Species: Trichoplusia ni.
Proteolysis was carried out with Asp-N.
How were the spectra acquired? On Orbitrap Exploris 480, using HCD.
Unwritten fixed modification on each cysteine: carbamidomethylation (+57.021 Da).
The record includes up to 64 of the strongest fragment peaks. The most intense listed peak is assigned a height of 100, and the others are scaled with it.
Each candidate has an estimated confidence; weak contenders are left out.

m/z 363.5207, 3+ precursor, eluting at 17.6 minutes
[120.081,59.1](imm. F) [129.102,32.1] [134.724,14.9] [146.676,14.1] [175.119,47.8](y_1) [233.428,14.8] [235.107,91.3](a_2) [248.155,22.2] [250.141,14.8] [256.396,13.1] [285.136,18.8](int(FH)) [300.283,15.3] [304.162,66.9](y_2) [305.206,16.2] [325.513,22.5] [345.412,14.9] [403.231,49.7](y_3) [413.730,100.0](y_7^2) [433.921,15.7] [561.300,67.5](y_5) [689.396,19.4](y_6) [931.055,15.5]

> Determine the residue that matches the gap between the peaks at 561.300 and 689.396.
Spacing 128.096 -> lysine (K), residue mass 128.095.

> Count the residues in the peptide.
Length: 9 residues.

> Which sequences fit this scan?
DFHKSAVER
Confidence in the match: 99%

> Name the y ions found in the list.
y1, y2, y3, y5, y6 and y7.

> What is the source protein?
RalBP1-associated Eps domain-containing protein 1 (LOC113508968, A0A7E5X5G3), residues 448 to 456.